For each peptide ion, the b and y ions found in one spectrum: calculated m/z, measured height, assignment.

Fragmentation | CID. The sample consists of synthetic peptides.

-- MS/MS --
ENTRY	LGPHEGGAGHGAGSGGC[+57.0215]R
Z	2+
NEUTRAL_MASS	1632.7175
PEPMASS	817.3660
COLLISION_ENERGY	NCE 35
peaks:
{268.17, 1} [b3] {405.22, 8} [b4] {449.19, 4} [y4]
{458.20, 1} [y10++] {521.25, 1} [b12++] {534.27, 26} [b5]
{536.22, 6} [y5] {549.76, 2} [b13++] {550.74, 1} [y13++]
{591.29, 5} [b6] {593.25, 21} [y6] {593.27, 21} [b14++]
{615.26, 4} [y14++] {621.78, 1} [b15++] {648.31, 8} [b7]
{664.28, 11} [y7] {683.79, 13} [y15++] {719.35, 24} [b8]
{721.30, 51} [y8] {732.31, 79} [y16++] {760.82, 28} [y17++]
{776.37, 13} [b9] {858.36, 17} [y9] {913.43, 36} [b10]
{915.38, 40} [y10] {970.45, 9} [b11] {986.42, 13} [y11]
{1041.49, 18} [b12] {1043.44, 21} [y12] {1098.51, 4} [b13]
{1100.46, 100} [y13] {1185.54, 2} [b14] {1229.51, 37} [y14]
{1242.56, 2} [b15] {1299.58, 3} [b16] {1366.57, 19} [y15]
{1459.61, 6} [b17]

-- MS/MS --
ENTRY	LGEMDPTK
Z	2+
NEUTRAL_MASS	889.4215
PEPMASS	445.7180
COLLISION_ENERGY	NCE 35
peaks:
{147.11, 3} [y1] {171.11, 20} [b2] {248.16, 2} [y2]
{296.14, 1} [y5++] {300.16, 12} [b3] {345.21, 43} [y3]
{360.67, 4} [y6++] {389.18, 1} [y7++] {431.20, 6} [b4]
{460.24, 15} [y4] {546.22, 100} [b5] {591.28, 37} [y5]
{643.28, 1} [b6] {720.32, 51} [y6] {744.32, 4} [b7]
{777.34, 64} [y7]

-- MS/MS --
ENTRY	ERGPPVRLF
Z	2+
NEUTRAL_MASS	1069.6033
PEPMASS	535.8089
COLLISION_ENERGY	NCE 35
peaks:
{166.09, 5} [y1] {220.62, 1} [b4++] {269.14, 11} [b5++]
{279.17, 3} [y2] {286.15, 10} [b2] {316.20, 1} [y5++]
{318.68, 1} [b6++] {343.17, 4} [b3] {364.73, 5} [y6++]
{393.24, 1} [y7++] {396.73, 32} [b7++] {435.27, 6} [y3]
{440.23, 2} [b4] {453.27, 11} [b8++] {471.29, 100} [y8++]
{537.28, 1} [b5] {631.39, 9} [y5] {636.35, 6} [b6]
{728.45, 12} [y6] {785.47, 32} [y7] {792.45, 1} [b7]
{905.53, 2} [b8] {941.57, 1} [y8]